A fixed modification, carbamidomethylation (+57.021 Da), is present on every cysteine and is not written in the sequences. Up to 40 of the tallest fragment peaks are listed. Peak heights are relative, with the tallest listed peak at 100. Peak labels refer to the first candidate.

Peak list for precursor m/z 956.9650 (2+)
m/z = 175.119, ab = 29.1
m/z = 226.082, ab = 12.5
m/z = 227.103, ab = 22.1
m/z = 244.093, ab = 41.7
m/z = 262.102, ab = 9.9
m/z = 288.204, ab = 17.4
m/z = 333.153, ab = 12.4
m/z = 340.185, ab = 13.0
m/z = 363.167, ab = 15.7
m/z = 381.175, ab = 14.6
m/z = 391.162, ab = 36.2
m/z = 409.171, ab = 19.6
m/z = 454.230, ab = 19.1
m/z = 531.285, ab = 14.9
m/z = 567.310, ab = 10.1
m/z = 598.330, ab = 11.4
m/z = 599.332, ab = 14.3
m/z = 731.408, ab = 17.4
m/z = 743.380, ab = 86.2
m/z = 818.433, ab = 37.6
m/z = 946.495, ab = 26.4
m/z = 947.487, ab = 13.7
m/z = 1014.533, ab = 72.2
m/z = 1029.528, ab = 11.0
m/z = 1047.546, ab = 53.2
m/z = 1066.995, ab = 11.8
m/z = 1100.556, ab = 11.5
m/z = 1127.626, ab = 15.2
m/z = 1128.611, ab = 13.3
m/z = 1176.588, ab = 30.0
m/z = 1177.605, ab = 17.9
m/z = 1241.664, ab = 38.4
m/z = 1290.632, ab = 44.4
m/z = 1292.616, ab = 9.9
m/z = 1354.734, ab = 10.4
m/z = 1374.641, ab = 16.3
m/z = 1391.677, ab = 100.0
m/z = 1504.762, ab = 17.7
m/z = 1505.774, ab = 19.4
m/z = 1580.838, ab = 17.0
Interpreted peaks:
175.119 y1 +R
288.204 y2 +L
531.285 y4 +NE
731.408 y6 +SL
818.433 y7 +S
946.495 y8 +Q
1047.546 y9 +T
1176.588 y10 +E
1290.632 y11 +N
1391.677 y12 +T
1504.762 y13 +I
262.102 b3 +SSS
409.171 b4 +F
1029.528 y9-H2O
1374.641 y12-NH3
244.093 b3-H2O
391.162 b4-H2O
381.175 a4
1505.774 y13 isotope
Match: SSSFITNETQSSLNELR
Match confidence: 0.99
Modified residues: none
Molecular formula: C79H129N23O32
Cleavages seen: 12 of 16
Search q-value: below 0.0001
Observed mass: 1911.915 Da

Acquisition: Protein cleavage by trypsin. Method used for fragmentation: HCD.